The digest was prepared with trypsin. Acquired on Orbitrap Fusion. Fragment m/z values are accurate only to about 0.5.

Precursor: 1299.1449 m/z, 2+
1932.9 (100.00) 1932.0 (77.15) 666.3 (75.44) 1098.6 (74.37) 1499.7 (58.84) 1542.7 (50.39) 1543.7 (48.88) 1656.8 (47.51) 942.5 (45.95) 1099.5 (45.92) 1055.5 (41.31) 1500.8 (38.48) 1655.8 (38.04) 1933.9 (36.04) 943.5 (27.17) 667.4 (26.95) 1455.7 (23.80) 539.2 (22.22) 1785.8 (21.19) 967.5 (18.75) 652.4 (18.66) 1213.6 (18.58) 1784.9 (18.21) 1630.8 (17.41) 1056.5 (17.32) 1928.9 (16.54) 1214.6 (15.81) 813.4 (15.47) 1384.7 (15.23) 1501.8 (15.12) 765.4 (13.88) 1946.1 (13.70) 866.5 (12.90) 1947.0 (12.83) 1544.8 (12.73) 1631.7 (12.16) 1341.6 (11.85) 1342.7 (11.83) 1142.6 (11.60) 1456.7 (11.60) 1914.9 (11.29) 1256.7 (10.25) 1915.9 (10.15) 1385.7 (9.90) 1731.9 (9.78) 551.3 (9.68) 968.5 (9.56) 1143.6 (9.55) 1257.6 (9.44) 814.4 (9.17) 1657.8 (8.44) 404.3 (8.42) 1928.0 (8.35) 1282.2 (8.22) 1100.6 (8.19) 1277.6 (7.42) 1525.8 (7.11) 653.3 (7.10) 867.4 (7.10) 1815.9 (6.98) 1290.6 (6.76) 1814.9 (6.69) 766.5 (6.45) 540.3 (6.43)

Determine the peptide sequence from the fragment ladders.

Precursor m/z 1299.1449, charge 2+, neutral mass 2596.275 Da.

y ladder (C-terminus first), start = water + proton (19.018):
y 539.2: +520.2 = a gap, left open
y 652.4: +113.2 = L/I
y 765.4: +113.0 = L/I
y 866.5: +101.1 = T
y 967.5: +101.0 = T
y 1098.6: +131.1 = M
y 1213.6: +115.0 = D
y 1341.6: +128.0 = Q
y 1455.7: +114.1 = N
y 1542.7: +87.0 = S
y 1655.8: +113.1 = L/I
y 1784.9: +129.1 = E
y 1932.0: +147.1 = F
Intact peptide (MH+) less the final y ion: 665.3 = a gap, left open

b series (read from the N-terminus; start 1.007, a proton):
b1 404.3: +403.3 = V with the terminal +304.21
b2 551.3: +147.0 = F
b3 666.3: +115.0 = D
b4 813.4: +147.1 = F
b5 942.5: +129.1 = E
b6 1055.5: +113.0 = L/I
b7 1142.6: +87.1 = S
b8 1256.7: +114.1 = N
b9 1384.7: +128.0 = Q
b10 1499.7: +115.0 = D
b11 1630.8: +131.1 = M
b12 1731.9: +101.1 = T
b14 1946.1: +214.2 = a gap that may be D + V, or L/I + T (this step gives no order)

Result: (tmtpro)-VFDFELSNQDMTTLL<gap 520.2>, incomplete where a mass is shown. Each L may be isoleucine.

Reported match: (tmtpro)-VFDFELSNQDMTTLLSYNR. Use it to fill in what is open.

SYNR accounts for the 520.2 gap (calc. 520.239).
The peptide's calculated mass is 2596.280 Da.

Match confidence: almost certain
Peak annotations: 539.2 y4 | 652.4 y5 | 765.4 y6 | 866.5 y7 | 967.5 y8 | 1098.6 y9 | 1213.6 y10 | 1341.6 y11 | 1455.7 y12 | 1542.7 y13 | 1655.8 y14 | 1784.9 y15 | 1932.0 y16 | 404.3 b1 | 551.3 b2 | 666.3 b3 | 813.4 b4 | 942.5 b5 | 1055.5 b6 | 1142.6 b7 | 1256.7 b8 | 1384.7 b9 | 1499.7 b10 | 1630.8 b11 | 1731.9 b12 | 1946.1 b14 | 1525.8 y13-NH3 | 1914.9 y16-NH3 | 1814.9 b13-H2O | 1928.0 b14-H2O | 1928.9 b14-NH3 | 540.3 y4+i | 653.3 y5+i | 667.4 b3+i | 766.5 y6+i | 814.4 b4+i | 867.4 y7+i | 943.5 b5+i | 968.5 y8+i | 1056.5 b6+i | 1099.5 y9+i | 1143.6 b7+i | 1214.6 y10+i | 1257.6 b8+i | 1342.7 y11+i | 1385.7 b9+i | 1456.7 y12+i | 1500.8 b10+i | 1543.7 y13+i | 1631.7 b11+i | 1656.8 y14+i | 1785.8 y15+i | 1915.9 y16-NH3+i | 1932.9 y16+i | 1947.0 b14+i